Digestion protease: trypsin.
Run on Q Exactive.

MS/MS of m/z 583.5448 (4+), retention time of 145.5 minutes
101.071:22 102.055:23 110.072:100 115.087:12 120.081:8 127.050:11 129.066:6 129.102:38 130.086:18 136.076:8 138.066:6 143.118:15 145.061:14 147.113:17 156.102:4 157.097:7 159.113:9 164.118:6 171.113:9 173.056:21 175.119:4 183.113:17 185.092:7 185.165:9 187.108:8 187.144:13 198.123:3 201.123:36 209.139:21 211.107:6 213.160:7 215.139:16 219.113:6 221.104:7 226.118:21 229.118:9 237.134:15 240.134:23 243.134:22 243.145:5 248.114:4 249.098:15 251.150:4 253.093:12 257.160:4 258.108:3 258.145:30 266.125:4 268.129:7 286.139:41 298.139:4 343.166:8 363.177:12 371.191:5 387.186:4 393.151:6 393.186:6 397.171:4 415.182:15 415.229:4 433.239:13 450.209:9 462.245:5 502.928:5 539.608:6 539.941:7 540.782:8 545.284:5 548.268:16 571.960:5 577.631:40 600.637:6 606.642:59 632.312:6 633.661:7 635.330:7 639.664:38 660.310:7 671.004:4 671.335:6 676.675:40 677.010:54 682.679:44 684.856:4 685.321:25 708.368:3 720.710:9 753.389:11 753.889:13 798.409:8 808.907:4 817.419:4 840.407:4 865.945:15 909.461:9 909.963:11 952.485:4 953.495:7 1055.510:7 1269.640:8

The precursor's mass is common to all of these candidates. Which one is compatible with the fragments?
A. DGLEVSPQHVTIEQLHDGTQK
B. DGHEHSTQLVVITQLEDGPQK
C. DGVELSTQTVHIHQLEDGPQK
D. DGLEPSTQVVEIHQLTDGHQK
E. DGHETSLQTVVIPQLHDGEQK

It is A, DGLEVSPQHVTIEQLHDGTQK.

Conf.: near certain, 99%
Peak assignments: 147.11: y1; 433.24: y4; 548.27: y5; 685.32: y6; 343.17: y6^2+; 798.41: y7; 1055.51: y9; 1269.64: y11; 635.33: y11^2+; 684.86: y12^2+; 753.39: y13^2+; 817.42: y14^2+; 545.28: y14^3+; 865.95: y15^2+; 577.63: y15^3+; 909.46: y16^2+; 606.64: y16^3+; 639.66: y17^3+; 682.68: y18^3+; 173.06: b2; 286.14: b3; 415.18: b4; 129.10: y1-18; 130.09: y1-17; 257.16: y2-18; 415.23: y4-18; 266.13: y5-17^2+; 808.91: y14-17^2+; 268.13: b3-18; 397.17: b4-18; 145.06: a2; 258.15: a3; 387.19: a4; 143.12: int. GL-28; 157.10: int. SP-28; 159.11: int. VS-28; 171.11: int. GL; 183.11: int. VT-18; 185.09: int. SP; 187.11: int. VS; 187.14: int. TI-28; 198.12: int. PQ-28; 201.12: int. VT; 209.14: int. HV-28; 211.11: int. EV-18; 215.14: int. TI; 226.12: int. PQ; 229.12: int. EV; 237.13: int. HV; 243.13: int. LE; 251.15: int. LH; 253.09: int. HD; 258.11: int. EQ; 363.18: int. PQH; 371.19: int. IEQ; 450.21: int. SPQH; 462.25: int. PQHV; 101.07: Imm-Q; 102.06: Imm-E; 110.07: Imm-H; 753.89: y13^2+ M+1; 909.96: y16^2+ M+1